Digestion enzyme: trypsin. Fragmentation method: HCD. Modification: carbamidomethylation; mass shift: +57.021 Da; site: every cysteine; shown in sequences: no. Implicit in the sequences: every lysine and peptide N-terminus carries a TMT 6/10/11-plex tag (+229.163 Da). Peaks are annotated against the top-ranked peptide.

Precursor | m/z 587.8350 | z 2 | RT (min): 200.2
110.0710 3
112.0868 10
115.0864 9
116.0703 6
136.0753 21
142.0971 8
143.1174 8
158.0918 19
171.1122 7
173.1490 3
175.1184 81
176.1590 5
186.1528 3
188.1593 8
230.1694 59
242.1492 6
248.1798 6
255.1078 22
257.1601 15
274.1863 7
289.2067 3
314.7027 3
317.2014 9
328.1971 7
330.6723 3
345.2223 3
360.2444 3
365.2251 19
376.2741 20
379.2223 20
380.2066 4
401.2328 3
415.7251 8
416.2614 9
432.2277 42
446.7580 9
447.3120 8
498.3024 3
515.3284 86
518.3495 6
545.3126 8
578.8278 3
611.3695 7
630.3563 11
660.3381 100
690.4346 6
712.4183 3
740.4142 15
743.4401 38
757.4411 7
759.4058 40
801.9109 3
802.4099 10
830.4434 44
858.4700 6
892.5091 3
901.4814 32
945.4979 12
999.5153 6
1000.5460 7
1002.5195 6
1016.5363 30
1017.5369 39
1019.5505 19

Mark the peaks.
* 175.1184 = y(1) +R
* 274.1863 = y(2) +V
* 345.2223 = y(3) +A
* 416.2614 = y(4) +A
* 515.3284 = y(5) +V
* 630.3563 = y(6) +D
* 743.4401 = y(7) +I
* 858.4700 = y(8) +D
* 317.2014 = b(1) +S
* 432.2277 = b(2) +D
* 545.3126 = b(3) +I
* 660.3381 = b(4) +D
* 759.4058 = b(5) +V
* 830.4434 = b(6) +A
* 901.4814 = b(7) +A
* 1000.5460 = b(8) +V
* 158.0918 = y(1)-NH3
* 257.1601 = y(2)-NH3
* 328.1971 = y(3)-NH3
* 498.3024 = y(5)-NH3
* 289.2067 = a(1)
* 578.8278 = prec-H2O++
* 143.1174 = VA-CO internal
* 171.1122 = VA internal
* 242.1492 = VAA internal
* 112.0868 = imm R-NH3
* 230.1694 = cleaved tag

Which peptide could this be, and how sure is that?
SDIDVAAVR - very high, 99%

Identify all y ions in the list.
y1, y2, y3, y4, y5, y6, y7 and y8.